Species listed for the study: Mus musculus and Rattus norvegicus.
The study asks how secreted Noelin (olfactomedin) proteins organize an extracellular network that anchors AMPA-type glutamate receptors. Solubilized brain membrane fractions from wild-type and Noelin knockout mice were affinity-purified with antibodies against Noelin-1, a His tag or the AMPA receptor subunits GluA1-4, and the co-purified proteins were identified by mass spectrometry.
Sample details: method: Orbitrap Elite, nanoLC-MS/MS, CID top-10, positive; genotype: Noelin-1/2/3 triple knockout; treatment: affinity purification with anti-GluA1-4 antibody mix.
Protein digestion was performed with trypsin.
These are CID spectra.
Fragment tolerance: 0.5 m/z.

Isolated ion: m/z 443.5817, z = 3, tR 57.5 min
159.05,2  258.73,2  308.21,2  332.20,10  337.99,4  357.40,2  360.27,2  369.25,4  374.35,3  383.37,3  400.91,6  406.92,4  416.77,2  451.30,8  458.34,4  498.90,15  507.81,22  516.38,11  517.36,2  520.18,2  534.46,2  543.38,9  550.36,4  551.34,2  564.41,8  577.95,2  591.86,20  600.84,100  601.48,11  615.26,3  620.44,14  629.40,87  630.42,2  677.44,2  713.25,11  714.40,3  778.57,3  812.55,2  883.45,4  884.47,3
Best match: AGN(deam)AVHTLLLYR (0.98)
Calculated monoisotopic mass: 1327.7248 Da
Precursor mass error: -1.2 ppm
Residues the ladder does not order: L10-Y11
Peak annotations:
| m/z | ion |
|---|---|
| 374.35 | b8-H2O 2+ |
| 383.37 | b8 2+ |
| 451.30 | y3 |
| 458.34 | y7 2+ |
| 498.90 | y8-H2O 2+ |
| 507.81 | y8 2+ |
| 543.38 | y9 2+ |
| 564.41 | y4 |
| 577.95 | b11 2+ |
| 591.86 | y10-H2O 2+ |
| 600.84 | y10 2+ |
| 620.44 | y11-H2O 2+ |
| 629.40 | y11 2+ |
| 677.44 | y5 |
| 778.57 | y6 |